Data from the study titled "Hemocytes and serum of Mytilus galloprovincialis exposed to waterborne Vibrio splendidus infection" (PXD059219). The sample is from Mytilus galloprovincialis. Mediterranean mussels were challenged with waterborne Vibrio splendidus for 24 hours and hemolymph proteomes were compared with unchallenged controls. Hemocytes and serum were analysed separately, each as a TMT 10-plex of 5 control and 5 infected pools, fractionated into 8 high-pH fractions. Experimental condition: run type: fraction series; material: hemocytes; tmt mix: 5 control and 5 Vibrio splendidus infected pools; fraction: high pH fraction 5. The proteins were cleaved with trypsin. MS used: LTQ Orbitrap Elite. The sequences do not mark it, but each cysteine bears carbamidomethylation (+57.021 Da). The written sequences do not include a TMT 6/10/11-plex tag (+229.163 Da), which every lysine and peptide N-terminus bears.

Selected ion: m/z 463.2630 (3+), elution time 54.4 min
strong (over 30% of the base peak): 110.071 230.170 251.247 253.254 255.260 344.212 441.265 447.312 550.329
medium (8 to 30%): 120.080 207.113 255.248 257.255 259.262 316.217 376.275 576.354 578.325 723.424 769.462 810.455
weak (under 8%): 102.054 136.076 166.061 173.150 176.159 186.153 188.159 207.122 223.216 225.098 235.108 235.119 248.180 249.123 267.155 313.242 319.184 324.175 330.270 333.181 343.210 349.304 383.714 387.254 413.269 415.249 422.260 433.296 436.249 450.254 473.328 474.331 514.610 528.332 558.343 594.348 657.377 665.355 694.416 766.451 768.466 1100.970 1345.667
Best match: NPHSFEAK
ID confidence: high, 99%
Modified residues: only the fixed ones
Elemental formula: C57[13C]8H100N14[15N]2O17
Calculated monoisotopic mass: 1386.7661 Da
Matched intensity: 59%
Bond coverage: 7 of 7
Observed mass: 1386.767 Da
Interpreted peaks: 376.275 = y1, 447.312 = y2, 576.354 = y3, 723.424 = y4, 810.455 = y5, 344.212 = b1, 441.265 = b2, 578.325 = b3, 665.355 = b4, 333.181 = b4++, 558.343 = y3-H2O, 324.175 = b4-H2O++, 316.217 = a1, 413.269 = a2, 550.329 = a3, 207.113 = internal SF-CO, 207.122 = internal PH-CO, 225.098 = internal HS, 235.108 = internal SF, 235.119 = internal PH, 102.054 = immonium E, 110.071 = immonium H, 120.080 = immonium F, 230.170 = cleaved tag